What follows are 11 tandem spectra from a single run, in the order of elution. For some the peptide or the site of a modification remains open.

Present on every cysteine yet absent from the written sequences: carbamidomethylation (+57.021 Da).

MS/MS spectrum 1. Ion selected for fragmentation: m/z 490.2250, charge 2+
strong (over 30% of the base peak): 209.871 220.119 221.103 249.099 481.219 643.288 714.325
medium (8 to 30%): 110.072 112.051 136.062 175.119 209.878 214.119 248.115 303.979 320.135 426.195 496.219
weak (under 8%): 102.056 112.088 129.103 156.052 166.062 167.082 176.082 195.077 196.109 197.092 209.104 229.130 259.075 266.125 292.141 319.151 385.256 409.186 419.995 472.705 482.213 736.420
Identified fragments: 110.07: imm H, 112.09: imm R-NH3, 175.12: y1, 209.10: internal HA, 229.13: y2-NH3, 248.12: b2-H2O, 249.10: b2-NH3, 266.13: b2, 319.15: b3-H2O, 320.14: b3-NH3, 409.19: y3, 426.20: y7^2+, 481.22: parent-H2O^2+, 496.22: y4, 643.29: y5, 714.33: y6
Match: QHAFSM[+31.9898]AR (prob. 90%)

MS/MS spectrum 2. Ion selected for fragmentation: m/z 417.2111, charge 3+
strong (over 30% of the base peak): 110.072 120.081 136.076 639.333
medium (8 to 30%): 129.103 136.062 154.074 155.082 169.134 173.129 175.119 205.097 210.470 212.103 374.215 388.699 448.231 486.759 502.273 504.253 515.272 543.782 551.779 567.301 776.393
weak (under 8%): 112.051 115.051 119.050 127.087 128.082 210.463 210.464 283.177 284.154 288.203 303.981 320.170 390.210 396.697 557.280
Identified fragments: 110.07: imm H, 115.05: internal GG, 120.08: imm F, 175.12: y1, 205.10: b2, 320.17: y5^2+, 374.22: y3, 388.70: y6^2+, 502.27: y4, 551.78: y10^2+, 639.33: y5, 776.39: y6
Match: FGGP[+15.9949]VHHQAQR (prob. 25%); something else (prob. 75%)

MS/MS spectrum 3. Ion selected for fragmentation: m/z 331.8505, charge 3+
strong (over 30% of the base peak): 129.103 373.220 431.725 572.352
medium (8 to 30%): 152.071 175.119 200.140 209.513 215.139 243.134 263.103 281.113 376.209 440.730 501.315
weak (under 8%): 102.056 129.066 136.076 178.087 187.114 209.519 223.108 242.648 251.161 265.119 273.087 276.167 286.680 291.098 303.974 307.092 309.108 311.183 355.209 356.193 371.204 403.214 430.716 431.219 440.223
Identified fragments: -
Match: no confident match

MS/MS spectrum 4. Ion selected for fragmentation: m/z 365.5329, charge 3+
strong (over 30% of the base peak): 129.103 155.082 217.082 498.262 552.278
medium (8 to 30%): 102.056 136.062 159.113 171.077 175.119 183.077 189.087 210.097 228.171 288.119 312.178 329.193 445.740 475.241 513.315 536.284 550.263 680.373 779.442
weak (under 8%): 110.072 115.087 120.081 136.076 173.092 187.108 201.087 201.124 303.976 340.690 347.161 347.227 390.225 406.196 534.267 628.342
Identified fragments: 102.06: imm E, 136.08: imm Y, 159.11: a2, 175.12: y1, 187.11: b2, 340.69: y5^2+, 390.23: y6^2+, 445.74: y7-H2O^2+, 498.26: y8^2+, 534.27: y4-H2O, 552.28: y4, 680.37: y5, 779.44: y6
Match: VSEVKP[+15.9949]TYR (prob. 70%); something else (prob. 30%)

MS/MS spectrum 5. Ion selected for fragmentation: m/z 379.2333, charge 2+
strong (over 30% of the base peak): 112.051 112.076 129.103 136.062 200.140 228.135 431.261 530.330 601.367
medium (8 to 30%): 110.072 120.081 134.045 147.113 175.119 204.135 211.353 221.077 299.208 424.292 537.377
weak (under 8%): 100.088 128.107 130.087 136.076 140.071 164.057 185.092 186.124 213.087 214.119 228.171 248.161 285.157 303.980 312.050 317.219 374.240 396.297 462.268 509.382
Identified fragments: 129.10: a1, 130.09: y1-NH3, 147.11: y1, 186.12: y2-H2O, 200.14: a2, 204.14: y2, 214.12: internal VGG, 228.14: b2, 285.16: internal AVGG, 299.21: a3, 317.22: y3, 374.24: y4, 431.26: y5, 530.33: y6, 601.37: y7
Match: [+27.9949]-KAVGGLGK (prob. 55%); K[+27.9949]AVGGLGK (prob. 35%)
These differ only in where the modification sits.

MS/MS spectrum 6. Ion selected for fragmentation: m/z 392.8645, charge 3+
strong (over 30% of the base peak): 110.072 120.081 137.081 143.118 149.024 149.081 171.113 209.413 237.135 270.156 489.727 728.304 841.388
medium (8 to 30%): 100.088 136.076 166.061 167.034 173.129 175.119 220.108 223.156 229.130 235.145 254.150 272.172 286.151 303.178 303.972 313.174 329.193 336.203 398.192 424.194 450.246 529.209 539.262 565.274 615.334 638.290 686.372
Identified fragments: 110.07: imm H, 120.08: imm F, 175.12: y1, 286.15: y2-NH3, 303.18: y2, 336.20: b3, 450.25: y3, 489.73: y7^2+, 529.21: internal HIM[+31.9898]D, 539.26: y8^2+, 565.27: y4, 728.30: y5, 841.39: y6
Match: VVHIM[+31.9898]DFQR (prob. 90%)

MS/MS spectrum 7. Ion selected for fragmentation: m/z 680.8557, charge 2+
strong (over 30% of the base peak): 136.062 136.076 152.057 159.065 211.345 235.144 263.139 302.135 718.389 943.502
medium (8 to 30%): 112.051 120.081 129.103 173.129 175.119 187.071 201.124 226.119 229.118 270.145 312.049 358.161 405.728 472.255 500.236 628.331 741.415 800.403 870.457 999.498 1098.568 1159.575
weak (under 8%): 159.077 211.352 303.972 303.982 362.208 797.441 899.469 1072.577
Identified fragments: 136.08: imm Y, 187.07: y2-H2O, 235.14: a2, 263.14: b2, 302.14: y3, 358.16: internal VEE, 362.21: b3, 500.24: y5, 628.33: y6, 741.42: y7, 870.46: y8, 999.50: y9, 1098.57: y10
Match: VYVEELKPTPEG (prob. 99%)

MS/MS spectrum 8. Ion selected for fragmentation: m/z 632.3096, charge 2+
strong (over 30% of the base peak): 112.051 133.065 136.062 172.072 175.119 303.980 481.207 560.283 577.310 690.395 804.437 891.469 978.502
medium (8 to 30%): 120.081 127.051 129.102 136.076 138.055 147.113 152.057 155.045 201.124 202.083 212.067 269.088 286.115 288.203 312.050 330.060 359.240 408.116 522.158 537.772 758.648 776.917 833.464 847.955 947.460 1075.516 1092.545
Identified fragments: 155.05: b2-NH3, 172.07: b2, 175.12: y1, 202.08: internal NS, 269.09: b3-NH3, 286.12: b3, 288.20: y2, 359.24: y3, 537.77: y9-H2O^2+, 560.28: y4-NH3, 577.31: y4, 690.40: y5, 804.44: y6, 891.47: y7, 978.50: y8, 1075.52: y9-NH3, 1092.55: y9
Match: GNNSSNIW[+31.9898]ALR (prob. 90%)

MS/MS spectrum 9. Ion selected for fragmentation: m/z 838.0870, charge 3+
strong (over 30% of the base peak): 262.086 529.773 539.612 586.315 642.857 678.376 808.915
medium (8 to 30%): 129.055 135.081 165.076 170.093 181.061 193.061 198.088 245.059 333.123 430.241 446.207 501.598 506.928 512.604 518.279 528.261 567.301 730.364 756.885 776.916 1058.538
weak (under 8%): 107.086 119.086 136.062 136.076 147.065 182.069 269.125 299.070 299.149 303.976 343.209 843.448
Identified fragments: -
Match: unassigned

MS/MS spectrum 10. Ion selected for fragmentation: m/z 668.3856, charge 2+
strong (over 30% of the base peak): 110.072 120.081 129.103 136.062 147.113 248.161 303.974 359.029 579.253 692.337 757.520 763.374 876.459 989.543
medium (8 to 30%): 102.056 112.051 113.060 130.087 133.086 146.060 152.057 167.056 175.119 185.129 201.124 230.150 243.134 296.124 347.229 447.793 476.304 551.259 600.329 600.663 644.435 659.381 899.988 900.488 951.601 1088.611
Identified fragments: 110.07: imm H, 129.10: y1-H2O, 130.09: y1-NH3, 147.11: y1, 185.13: internal LA, 201.12: internal VT, 230.15: y2-H2O, 248.16: y2, 296.12: b3-H2O, 347.23: y3, 447.79: y8^2+, 476.30: y9^2+, 551.26: a6, 579.25: b6, 644.44: y6, 659.38: parent-H2O^2+, 692.34: b7, 757.52: y7, 763.37: b8, 876.46: b9, 951.60: y9, 989.54: b10, 1088.61: b11
Match: E[-18.0106]TTAGHLALLVTK (prob. 35%); ET[-18.0106]TAGHLALLVTK (prob. 30%); ETT[-18.0106]AGHLALLVTK (prob. 30%)
These differ only in where the modification sits.

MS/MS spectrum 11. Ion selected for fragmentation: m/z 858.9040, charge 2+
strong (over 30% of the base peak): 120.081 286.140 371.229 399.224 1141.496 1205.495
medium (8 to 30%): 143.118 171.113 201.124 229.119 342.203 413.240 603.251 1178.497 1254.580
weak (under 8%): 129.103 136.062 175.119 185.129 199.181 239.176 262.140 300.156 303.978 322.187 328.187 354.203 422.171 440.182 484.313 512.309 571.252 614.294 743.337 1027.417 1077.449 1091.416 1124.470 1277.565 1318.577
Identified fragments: 120.08: imm F, 143.12: a2, 171.11: b2, 175.12: y1, 201.12: internal DL-CO, 229.12: internal DL, 286.14: b3, 322.19: y2, 328.19: internal VDL, 342.20: internal DLI, 371.23: a4, 399.22: b4, 422.17: internal YEF-H2O, 440.18: internal YEF, 484.31: a5, 512.31: b5, 571.25: y8-CH4SO^2+, 603.25: y8^2+, 614.29: y4, 743.34: y5, 1091.42: y7-NH3, 1141.50: y8-CH4SO, 1205.50: y8, 1254.58: y9-CH4SO, 1318.58: y9
Match: AVDLIPW[+31.9898]M[+15.9949]EYEFR (prob. 90%)

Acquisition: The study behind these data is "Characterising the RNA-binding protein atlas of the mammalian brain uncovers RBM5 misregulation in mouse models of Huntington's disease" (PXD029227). Taxon: Mus musculus. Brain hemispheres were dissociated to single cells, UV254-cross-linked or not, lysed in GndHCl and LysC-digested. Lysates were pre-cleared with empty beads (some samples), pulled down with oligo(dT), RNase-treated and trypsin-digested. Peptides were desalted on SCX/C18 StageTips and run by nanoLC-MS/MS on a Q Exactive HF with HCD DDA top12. Sample details: material: brain hemisphere dissociated cells; genotype: wild type (R6/2 littermate); treatment: UV cross-linked (254 nm); extract: oligo(dT) pull-down of RNA-bound peptides; method: Q Exactive HF, C18 nanoLC, DDA. The proteins were cleaved with trypsin. Precursor fragmentation: HCD.